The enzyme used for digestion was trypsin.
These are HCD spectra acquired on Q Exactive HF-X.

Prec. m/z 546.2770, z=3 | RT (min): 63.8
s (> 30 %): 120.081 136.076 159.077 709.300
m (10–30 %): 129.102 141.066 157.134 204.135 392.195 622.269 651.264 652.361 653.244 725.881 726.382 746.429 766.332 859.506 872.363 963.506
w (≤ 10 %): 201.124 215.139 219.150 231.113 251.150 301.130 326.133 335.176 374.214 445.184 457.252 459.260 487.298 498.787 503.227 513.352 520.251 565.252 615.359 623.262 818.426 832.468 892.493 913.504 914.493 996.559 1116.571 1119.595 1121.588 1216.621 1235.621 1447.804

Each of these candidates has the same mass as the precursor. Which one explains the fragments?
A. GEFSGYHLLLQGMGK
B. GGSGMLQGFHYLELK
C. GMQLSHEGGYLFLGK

A: GEFSGYHLLLQGMGK. Looking at matched b and y ions, we get 9 for A, 1 for B and 1 for C.

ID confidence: 0.99
Fragment assignments: 120.081: immonium F; 129.102: y1-H2O; 136.076: immonium Y; 159.077: a2; 204.135: y2; 251.150: int(HL); 301.130: int(YH); 335.176: y3; 392.195: y4; 445.184: int(SGYH); 498.787: y9++; 503.227: y5-NH3; 520.251: y5; 725.881: y13++; 726.382: y13++ isotope; 746.429: y7; 859.506: y8; 996.559: y9